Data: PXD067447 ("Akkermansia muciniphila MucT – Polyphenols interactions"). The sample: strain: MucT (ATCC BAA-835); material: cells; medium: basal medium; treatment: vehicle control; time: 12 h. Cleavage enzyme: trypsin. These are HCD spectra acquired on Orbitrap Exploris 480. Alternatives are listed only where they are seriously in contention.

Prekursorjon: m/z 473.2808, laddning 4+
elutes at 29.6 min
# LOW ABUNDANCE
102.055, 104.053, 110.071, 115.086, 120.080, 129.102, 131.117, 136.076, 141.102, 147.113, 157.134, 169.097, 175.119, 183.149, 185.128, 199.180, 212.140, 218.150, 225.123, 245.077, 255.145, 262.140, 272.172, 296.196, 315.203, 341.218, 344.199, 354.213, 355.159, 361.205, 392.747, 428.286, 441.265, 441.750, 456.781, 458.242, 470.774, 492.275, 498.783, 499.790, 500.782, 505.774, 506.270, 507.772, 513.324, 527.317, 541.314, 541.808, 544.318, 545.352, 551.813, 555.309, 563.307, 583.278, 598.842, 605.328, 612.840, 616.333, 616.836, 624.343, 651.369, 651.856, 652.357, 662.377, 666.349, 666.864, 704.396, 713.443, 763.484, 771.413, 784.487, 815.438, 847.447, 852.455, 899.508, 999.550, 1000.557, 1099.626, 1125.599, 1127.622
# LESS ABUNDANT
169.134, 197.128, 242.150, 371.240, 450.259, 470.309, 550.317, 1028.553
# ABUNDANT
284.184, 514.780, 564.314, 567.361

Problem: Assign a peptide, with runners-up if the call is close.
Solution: KFRIPAADEVPVPVVPR
Confidence: confident

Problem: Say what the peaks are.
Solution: 102.055 immonium E; 120.080 immonium F; 141.102 internal-PA-CO; 169.097 internal-PA; 169.134 internal-VP-CO; 175.119 y1; 197.128 internal-VP; 245.077 internal-DE; 255.145 y2-NH3; 272.172 y2; 284.184 y5++; 296.196 internal-VPV; 354.213 y3-NH3; 355.159 internal-PAAD; 371.240 y3; 392.747 b7++; 441.750 b8-NH3++; 450.259 b8++; 470.309 y4; 505.774 b9-H2O++; 506.270 b9-NH3++; 514.780 b9++; 545.352 b4; 555.309 b10-H2O++; 564.314 b10++; 567.361 y5; 612.840 b11++; 616.333 y12-NH3++; 662.377 b12++; 713.443 b6; 763.484 y7; 784.487 b7; 899.508 b8; 1000.557 a9; 1028.553 b9; 1099.626 a10; 1127.622 b10

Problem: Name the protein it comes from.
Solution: AsmA-like C-terminal domain-containing protein (Amuc_1323, B2UKM4), residues 481 to 497.

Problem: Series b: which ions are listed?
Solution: b4, b6, b7, b8, b9, b10, b11 and b12.

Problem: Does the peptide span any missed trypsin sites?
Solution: Count: 2. Location: after K1 and R3.